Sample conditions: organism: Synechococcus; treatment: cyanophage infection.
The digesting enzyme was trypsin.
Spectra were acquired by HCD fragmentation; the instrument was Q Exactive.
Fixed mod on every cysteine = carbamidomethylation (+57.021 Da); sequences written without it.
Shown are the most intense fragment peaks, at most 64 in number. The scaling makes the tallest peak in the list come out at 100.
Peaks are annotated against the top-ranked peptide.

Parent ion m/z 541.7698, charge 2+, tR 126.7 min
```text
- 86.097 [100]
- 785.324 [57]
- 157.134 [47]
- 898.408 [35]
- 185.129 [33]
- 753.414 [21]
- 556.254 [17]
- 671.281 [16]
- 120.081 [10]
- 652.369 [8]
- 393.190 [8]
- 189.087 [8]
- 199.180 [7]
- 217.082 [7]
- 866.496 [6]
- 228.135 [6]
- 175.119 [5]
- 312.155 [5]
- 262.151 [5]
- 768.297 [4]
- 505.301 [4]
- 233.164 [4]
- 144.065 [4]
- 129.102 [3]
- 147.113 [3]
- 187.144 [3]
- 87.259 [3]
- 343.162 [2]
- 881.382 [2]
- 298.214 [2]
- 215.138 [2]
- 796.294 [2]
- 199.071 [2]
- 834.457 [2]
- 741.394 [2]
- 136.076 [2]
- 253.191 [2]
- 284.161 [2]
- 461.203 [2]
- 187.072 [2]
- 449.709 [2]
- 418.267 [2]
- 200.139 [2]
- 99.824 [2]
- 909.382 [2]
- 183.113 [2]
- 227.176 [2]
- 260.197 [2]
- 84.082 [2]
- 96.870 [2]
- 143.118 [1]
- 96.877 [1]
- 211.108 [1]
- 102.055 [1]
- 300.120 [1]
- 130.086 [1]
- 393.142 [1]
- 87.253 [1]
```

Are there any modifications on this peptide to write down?
None.

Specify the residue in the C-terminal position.
That is arginine (R).

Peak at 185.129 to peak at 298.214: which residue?
The residue matching the gap of 113.085 is leucine or isoleucine (L/I), residue mass 113.084.

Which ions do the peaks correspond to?
y1+ +R	175.119
y2+ +S	262.151
y3+ +M	393.190
y4+ +Y	556.254
y5+ +D	671.281
y6+ +N	785.324
y7+ +I	898.408
y7++	449.709
b2+ +AL	185.129
b3+ +I	298.214
y6-NH3+	768.297
y7-NH3+	881.382
a2+	157.134
int LI-CO	199.180
int IN-CO	200.139
int LI	227.176
int IN	228.135
int IND	343.162
int NDY	393.142
immonium L/I	86.097
immonium Y	136.076

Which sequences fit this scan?
ALINDYMSR (0.99)

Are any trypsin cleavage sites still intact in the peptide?
None present.

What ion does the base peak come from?
Peak m/z 86.097 -> immonium L/I: the immonium ion of leucine or isoleucine.

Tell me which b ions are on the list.
b2 and b3.

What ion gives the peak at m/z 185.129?
Peak at m/z 185.129, assigned b2+: the first 2 residues (AL), charge 1+.